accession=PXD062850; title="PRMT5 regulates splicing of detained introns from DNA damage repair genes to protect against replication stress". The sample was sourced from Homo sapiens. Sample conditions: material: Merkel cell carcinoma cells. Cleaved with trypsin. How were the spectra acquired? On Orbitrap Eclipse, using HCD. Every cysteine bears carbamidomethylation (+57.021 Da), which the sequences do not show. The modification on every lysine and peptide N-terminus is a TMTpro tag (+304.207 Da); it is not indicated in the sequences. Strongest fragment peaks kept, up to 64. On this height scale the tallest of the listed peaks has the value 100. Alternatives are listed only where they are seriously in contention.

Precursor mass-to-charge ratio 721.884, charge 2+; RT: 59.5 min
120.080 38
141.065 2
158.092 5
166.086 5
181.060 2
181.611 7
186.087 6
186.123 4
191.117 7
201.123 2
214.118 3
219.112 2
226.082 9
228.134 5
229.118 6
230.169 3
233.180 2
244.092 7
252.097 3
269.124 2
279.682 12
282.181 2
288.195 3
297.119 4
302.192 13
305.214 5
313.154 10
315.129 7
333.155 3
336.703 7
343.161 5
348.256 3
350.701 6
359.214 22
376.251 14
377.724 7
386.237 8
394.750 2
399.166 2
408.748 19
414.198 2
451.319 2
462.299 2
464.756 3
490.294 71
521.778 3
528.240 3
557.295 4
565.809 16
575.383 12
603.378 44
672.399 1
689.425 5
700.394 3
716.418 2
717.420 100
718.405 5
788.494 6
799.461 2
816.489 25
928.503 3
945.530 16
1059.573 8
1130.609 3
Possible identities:
- ANINVENAFF [very high]
Mods: only the fixed ones; Elemental formula: C60[13C]7H100N14[15N]2O19; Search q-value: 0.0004; From protein: Ras-related protein Rab-8A (RAB8A, P61006); Location: 154-163; Termini: one end was not made by the enzyme; Residues the ladder does not order: none
Fragment annotation: imm. F = 120.080, int(NA-CO) = 158.092, y1 = 166.086, int(NA) = 186.087, int(NV-CO) = 186.123, int(AF-CO) = 191.117, int(VE-CO) = 201.123, int(NV) = 214.118, int(AF) = 219.112, int(EN-H2O) = 226.082, int(NI) = 228.134, int(VE) = 229.118, int(EN) = 244.092, int(ENA-H2O) = 297.119, cleaved tag = 305.214, y2 = 313.154, int(ENA) = 315.129, int(NAF) = 333.155, int(NVE) = 343.161, a1 = 348.256, b1 = 376.251, int(VENA) = 414.198, a2 = 462.299, b2 = 490.294, a3 = 575.383, b3 = 603.378, a4 = 689.425, b4-NH3 = 700.394, b4 = 717.420, a5 = 788.494, b5-NH3 = 799.461, b5 = 816.489, b6-NH3 = 928.503, b6 = 945.530, b7 = 1059.573, b8 = 1130.609